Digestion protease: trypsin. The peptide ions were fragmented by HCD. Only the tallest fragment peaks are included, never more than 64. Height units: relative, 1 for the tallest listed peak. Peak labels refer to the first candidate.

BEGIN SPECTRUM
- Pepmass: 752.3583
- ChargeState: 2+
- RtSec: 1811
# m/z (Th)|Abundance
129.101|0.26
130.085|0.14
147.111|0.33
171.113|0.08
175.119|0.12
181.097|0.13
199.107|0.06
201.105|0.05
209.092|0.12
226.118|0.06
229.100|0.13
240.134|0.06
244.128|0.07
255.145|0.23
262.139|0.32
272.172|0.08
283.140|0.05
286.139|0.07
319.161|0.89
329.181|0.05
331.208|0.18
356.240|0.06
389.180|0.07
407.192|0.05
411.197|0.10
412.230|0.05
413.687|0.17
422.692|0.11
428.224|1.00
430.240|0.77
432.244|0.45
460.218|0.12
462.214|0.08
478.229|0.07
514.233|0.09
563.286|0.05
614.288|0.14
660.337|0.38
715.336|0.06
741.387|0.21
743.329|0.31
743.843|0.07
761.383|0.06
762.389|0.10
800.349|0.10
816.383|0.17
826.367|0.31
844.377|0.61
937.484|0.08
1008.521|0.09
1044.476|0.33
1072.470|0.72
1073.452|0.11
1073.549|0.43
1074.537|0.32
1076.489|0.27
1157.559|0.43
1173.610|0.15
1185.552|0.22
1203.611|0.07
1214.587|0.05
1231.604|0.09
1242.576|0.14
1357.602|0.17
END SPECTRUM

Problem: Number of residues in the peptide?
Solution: It has 14 residues.

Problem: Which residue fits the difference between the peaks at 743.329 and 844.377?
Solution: Gap 101.048: threonine (T), residue mass 101.048.

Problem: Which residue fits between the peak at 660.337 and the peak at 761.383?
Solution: The peaks are 101.046 apart, matching threonine (T) with residue mass 101.048.

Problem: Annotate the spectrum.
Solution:
y1-H2O 129.10
y1-NH3 130.09
y1 147.11
internal IG 171.11
internal TP-H2O 181.10
internal TP 199.11
internal PM-CO 201.11
internal PM 229.10
y2-H2O 244.13
y2 262.14
internal IGD 286.14
y3 319.16
b4-NH3 411.20
b8-H2O 2+ 413.69
b8 2+ 422.69
b4 428.22
y4 432.24
b9-H2O 2+ 462.21
internal PMIGD 514.23
y5 563.29
b6 614.29
y6 660.34
a7 715.34
b7 743.33
prec-NH3 2+ 743.84
y7 761.38
a8 816.38
b8-H2O 826.37
b8 844.38
a10 1044.48
b10 1072.47
y10 1076.49
a11 1157.56
b11 1185.55
a12 1214.59
b12 1242.58
b13 1357.60

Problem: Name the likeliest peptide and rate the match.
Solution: RVGN[Deamidated]GEETPMIGDK (prob. 99%)

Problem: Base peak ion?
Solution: The ion b4 accounts for m/z 428.224: the first 4 residues (RVGN), charge 1+.

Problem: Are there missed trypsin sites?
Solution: 1 in total, after R1.